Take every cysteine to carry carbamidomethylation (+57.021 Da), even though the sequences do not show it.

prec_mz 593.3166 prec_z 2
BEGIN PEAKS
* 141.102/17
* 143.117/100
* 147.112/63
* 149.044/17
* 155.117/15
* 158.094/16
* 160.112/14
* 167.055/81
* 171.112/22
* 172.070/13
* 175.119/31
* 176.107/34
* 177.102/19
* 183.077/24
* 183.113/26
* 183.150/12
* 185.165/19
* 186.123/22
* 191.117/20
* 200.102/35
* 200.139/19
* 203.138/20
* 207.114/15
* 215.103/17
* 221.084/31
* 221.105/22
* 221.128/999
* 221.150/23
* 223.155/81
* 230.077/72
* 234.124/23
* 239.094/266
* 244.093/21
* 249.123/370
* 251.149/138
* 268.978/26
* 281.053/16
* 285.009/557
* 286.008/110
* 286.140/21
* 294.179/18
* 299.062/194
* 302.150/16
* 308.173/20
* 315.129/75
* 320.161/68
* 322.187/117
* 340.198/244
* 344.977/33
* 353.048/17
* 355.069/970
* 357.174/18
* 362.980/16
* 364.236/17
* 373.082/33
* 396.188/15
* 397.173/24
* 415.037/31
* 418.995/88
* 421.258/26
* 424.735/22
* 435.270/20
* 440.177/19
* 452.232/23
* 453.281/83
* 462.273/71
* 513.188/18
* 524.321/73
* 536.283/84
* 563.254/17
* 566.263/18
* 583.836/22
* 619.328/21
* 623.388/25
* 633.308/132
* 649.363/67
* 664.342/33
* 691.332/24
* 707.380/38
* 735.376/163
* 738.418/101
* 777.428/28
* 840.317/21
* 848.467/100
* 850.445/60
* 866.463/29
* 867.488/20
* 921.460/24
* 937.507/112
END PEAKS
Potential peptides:
  TFAQDVALHIA, 99%
Modified residues: none
Chemical formula: C54H84N14O16
Calculated monoisotopic mass: 1184.6190 Da
Explained intensity: 37%
Cleavages seen: 8 of 10
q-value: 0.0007
Protein match: Elongation factor Ts (tsf, P61331)
Observed mass: 1184.619 Da
Termini: one end was not made by the enzyme
Fragment ions: y(2) 203.14, y(3) 340.20, y(4) 453.28, y(5) 524.32, y(6) 623.39, y(7) 738.42, y(8) 866.46, y(9) 937.51, b(2) 249.12, b(3) 320.16, b(5) 563.25, y(3)-H2O 322.19, y(4)-H2O 435.27, y(8)-H2O 848.47, y(8)-H2O++ 424.74, b(3)-H2O 302.15, a(2) 221.13, internal DVA 286.14, internal AQD 315.13, internal LHI 364.24, internal VALH 421.26

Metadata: Sample conditions: organism: Bdellovibrio bacteriovorus; material: cells; extract: whole cell extract; method: Q Exactive, HCD, 120 min gradient. The peptides result from digestion with trypsin. Precursor fragmentation: HCD.